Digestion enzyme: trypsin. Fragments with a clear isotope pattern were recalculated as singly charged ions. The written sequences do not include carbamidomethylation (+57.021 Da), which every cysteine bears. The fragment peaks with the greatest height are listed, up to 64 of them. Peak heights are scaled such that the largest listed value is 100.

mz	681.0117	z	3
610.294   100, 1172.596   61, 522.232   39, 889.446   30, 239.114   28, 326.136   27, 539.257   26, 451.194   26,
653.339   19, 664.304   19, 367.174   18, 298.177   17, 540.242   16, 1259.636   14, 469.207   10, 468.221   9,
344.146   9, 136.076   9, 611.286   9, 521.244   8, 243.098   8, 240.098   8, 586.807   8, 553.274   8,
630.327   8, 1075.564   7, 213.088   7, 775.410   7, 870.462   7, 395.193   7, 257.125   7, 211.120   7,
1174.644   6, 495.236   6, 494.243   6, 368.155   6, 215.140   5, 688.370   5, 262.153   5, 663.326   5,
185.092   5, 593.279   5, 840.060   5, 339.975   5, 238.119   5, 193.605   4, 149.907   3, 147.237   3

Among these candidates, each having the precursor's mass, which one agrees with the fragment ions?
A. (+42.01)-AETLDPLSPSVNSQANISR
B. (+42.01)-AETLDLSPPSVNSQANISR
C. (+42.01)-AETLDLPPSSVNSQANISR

The answer is A.

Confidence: confident
Fragment assignments: 243.098 (b(2)), 262.153 (y(2)), 298.177 (int PLS), 326.136 (b(3)-H2O), 344.146 (b(3)), 586.807 (y(11)++), 630.327 (y(12)++), 688.370 (y(6)), 775.410 (y(7)), 889.446 (y(8)), 1075.564 (y(10)), 1172.596 (y(11)), 1259.636 (y(12))